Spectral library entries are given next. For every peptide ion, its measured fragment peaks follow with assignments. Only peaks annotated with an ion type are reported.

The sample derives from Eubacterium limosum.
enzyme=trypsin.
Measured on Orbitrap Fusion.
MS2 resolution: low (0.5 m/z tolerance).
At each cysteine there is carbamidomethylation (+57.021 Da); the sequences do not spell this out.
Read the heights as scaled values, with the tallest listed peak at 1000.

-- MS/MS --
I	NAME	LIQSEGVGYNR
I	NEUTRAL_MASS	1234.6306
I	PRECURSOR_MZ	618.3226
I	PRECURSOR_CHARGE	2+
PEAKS
(227.25 133) [b2];
(289.27 210) [y2];
(452.16 135) [y3];
(505.37 989) [y9^2+];
(509.18 841) [y4];
(510.27 244) [y4 13C];
(571.35 438) [b5];
(608.19 660) [y5];
(609.08 1000) [precursor-H2O^2+];
(665.44 672) [y6];
(666.43 162) [y6 13C];
(727.48 295) [b7];
(728.41 126) [b7 13C];
(881.27 365) [y8];
(1009.34 296) [y9]
ID confidence: 99%

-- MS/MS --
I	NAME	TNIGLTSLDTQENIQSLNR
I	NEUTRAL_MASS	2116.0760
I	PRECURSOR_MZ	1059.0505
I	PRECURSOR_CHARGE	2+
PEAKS
(489.27 673) [y4];
(490.22 129) [y4 13C];
(499.35 91) [b5];
(583.32 89) [b6-NH3];
(600.31 195) [b6];
(617.33 741) [y5];
(618.31 209) [y5 13C];
(730.42 277) [y6];
(731.45 108) [y6 13C];
(782.43 152) [b8-H2O];
(783.39 170) [b8-NH3];
(800.44 141) [b8];
(844.43 465) [y7];
(845.42 194) [y7 13C];
(895.07 186) [y16^2+];
(915.46 185) [b9];
(916.39 110) [b9 13C];
(951.67 412) [y17^2+];
(973.53 481) [y8];
(974.50 257) [y8 13C];
(1016.52 132) [b10];
(1050.29 535) [precursor-H2O^2+];
(1101.55 316) [y9];
(1102.58 134) [y9 13C];
(1126.56 90) [b11-H2O];
(1144.54 170) [b11];
(1202.56 477) [y10];
(1203.56 309) [y10 13C];
(1273.57 200) [b12];
(1274.58 118) [b12 13C];
(1300.53 122) [y11-NH3];
(1317.59 1000) [y11];
(1318.59 574) [y11 13C];
(1387.59 112) [b13];
(1430.64 325) [y12];
(1431.67 219) [y12 13C];
(1482.66 124) [b14-H2O];
(1483.69 238) [b14-NH3];
(1484.69 140) [b14-NH3 13C];
(1500.69 565) [b14];
(1501.66 386) [b14 13C];
(1517.67 577) [y13];
(1518.65 417) [y13 13C];
(1610.72 120) [b15-H2O];
(1611.73 219) [b15-NH3];
(1612.80 130) [b15-NH3 13C];
(1618.77 396) [y14];
(1619.76 298) [y14 13C];
(1628.72 459) [b15];
(1629.72 333) [b15 13C];
(1828.78 134) [b17];
(1829.83 142) [b17 13C]
ID confidence: 99%

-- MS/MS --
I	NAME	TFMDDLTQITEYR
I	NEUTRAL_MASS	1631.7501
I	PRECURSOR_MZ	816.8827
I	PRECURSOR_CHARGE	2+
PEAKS
(338.25 408) [y2];
(467.22 399) [y3];
(468.23 94) [y3 13C];
(568.31 1000) [y4];
(569.34 123) [y4 13C];
(592.23 123) [b5-H2O];
(610.31 163) [b5];
(681.35 619) [y5];
(682.36 143) [y5 13C];
(693.06 664) [y11^2+];
(705.44 114) [b6-H2O];
(723.34 259) [b6];
(791.53 83) [y6-H2O];
(808.04 498) [precursor-H2O^2+];
(809.52 463) [y6];
(810.33 169) [y6 13C];
(910.53 903) [y7];
(911.60 218) [y7 13C];
(952.51 257) [b8];
(953.54 92) [b8 13C];
(1023.62 195) [y8];
(1065.58 389) [b9];
(1066.55 109) [b9 13C];
(1138.57 161) [y9];
(1166.59 295) [b10];
(1167.55 102) [b10 13C];
(1253.64 314) [y10];
(1254.52 83) [y10 13C];
(1295.66 388) [b11];
(1296.74 190) [b11 13C];
(1384.70 327) [y11];
(1385.78 137) [y11 13C];
(1458.69 174) [b12]
ID confidence: 99%

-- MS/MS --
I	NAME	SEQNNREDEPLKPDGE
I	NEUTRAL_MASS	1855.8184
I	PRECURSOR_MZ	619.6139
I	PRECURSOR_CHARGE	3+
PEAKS
(365.45 65) [b6^2+];
(378.33 1000) [y7^2+];
(417.27 126) [y4];
(545.21 136) [y5];
(551.78 422) [b9^2+ or b14^3+];
(613.93 203) [precursor-H2O^3+];
(643.29 76) [y11^2+];
(657.06 211) [b11^2+];
(700.19 59) [y12^2+];
(721.15 154) [b12^2+];
(755.41 506) [y7];
(756.47 261) [y7 13C];
(821.11 697) [y14^2+];
(855.74 103) [b15^2+];
(885.41 109) [y15^2+];
(999.31 64) [y9];
(1102.44 300) [b9];
(1103.35 171) [b9 13C]
ID confidence: 99%

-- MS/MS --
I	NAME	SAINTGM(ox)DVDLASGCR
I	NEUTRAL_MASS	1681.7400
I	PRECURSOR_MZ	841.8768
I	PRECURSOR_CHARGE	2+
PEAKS
(392.13 298) [y3];
(479.25 1000) [y4];
(480.33 119) [y4 13C];
(487.48 208) [b5];
(550.36 532) [y5];
(551.19 162) [y5 13C];
(645.31 107) [y6-H2O];
(649.24 90) [y12^2+];
(663.28 592) [y6];
(706.32 377) [y13^2+];
(763.11 580) [y14^2+];
(778.34 700) [y7];
(779.50 149) [y7 13C];
(806.47 380) [b8];
(832.74 408) [precursor-H2O^2+];
(877.43 186) [y8];
(888.49 191) [b9-NH3];
(905.46 204) [b9];
(992.42 197) [y9];
(1020.51 278) [b10];
(1133.47 450) [b11];
(1139.74 114) [y10];
(1196.57 464) [y11];
(1197.41 96) [y11 13C];
(1204.68 407) [b12];
(1205.68 134) [b12 13C];
(1297.64 361) [y12];
(1298.58 149) [y12 13C]
ID confidence: 99%

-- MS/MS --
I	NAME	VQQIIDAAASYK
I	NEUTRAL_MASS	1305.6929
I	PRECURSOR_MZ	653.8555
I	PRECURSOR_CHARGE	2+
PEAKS
(228.02 217) [b2];
(356.17 177) [b3];
(397.24 205) [y3];
(441.24 49) [a4];
(468.28 230) [y4];
(469.28 277) [b4];
(470.23 98) [b4 13C];
(539.25 126) [y5];
(540.37 161) [y10^2+];
(564.25 64) [b5-H2O];
(565.41 84) [b5-NH3];
(582.42 184) [b5];
(610.25 204) [y6];
(645.00 256) [precursor-H2O^2+];
(697.41 87) [b6];
(725.40 414) [y7];
(726.37 134) [y7 13C];
(768.40 60) [b7];
(838.38 637) [y8];
(910.43 167) [b9];
(911.51 72) [b9 13C];
(951.59 353) [y9];
(952.52 129) [y9 13C];
(997.52 93) [b10];
(1079.54 1000) [y10];
(1080.59 468) [y10 13C]
ID confidence: 99%